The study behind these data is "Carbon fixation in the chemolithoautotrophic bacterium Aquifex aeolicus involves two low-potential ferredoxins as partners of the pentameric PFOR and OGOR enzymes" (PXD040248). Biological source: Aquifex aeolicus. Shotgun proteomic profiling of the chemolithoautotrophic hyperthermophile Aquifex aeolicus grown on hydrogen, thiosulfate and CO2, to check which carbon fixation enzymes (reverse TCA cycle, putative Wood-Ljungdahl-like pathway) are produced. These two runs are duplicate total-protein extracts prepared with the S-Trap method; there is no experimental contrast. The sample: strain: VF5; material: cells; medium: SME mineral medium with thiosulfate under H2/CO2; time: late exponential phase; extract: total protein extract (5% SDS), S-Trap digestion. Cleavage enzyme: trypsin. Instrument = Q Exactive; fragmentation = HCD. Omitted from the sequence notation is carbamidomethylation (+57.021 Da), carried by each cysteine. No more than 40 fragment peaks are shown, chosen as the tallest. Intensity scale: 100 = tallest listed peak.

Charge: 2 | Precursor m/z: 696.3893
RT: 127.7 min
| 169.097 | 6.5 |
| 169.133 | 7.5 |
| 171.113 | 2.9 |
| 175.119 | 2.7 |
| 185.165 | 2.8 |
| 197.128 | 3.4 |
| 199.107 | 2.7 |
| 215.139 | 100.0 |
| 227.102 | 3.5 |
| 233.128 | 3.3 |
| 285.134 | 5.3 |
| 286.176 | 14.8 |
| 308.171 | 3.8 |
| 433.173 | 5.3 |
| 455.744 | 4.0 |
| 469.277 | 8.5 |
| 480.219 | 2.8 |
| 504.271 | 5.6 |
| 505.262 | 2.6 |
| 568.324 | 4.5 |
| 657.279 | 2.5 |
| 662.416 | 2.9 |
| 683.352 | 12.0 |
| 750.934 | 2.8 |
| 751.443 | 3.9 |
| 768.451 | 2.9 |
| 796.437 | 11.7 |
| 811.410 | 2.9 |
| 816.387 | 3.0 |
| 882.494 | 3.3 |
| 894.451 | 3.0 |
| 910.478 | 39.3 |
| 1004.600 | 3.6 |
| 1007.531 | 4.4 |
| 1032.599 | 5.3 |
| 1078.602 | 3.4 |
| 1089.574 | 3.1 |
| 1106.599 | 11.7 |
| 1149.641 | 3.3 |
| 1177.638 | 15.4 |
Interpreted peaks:
215.14	y2
910.48	b8
1177.64	b11
286.18	y3
683.35	b6
1106.60	b10
796.44	b7
169.10	internal AP
504.27	b9^2+
285.13	internal FH
568.32	b5
1007.53	b9
455.74	b8^2+
1078.60	a10
197.13	y2-18
1149.64	a11
1089.57	b10-17
171.11	internal VA
480.22	internal HDIN
185.17	a2
Assignment: VLAFHDINPVAPV (0.98)
Chemical formula: C66H102N16O17 | Monoisotopic mass: 1390.7609 Da | Error: +2.3 ppm | Explained intensity: 77% | Backbone bonds with an ion: 7 of 12 | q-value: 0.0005 | From protein: Uncharacterized HIT-like protein aq_141 (aq_141, O66536) | Protein's organism: Aquifex aeolicus | Observed mass: 1390.764 Da | Residues whose order the peaks leave open: V1-H5, P12-V13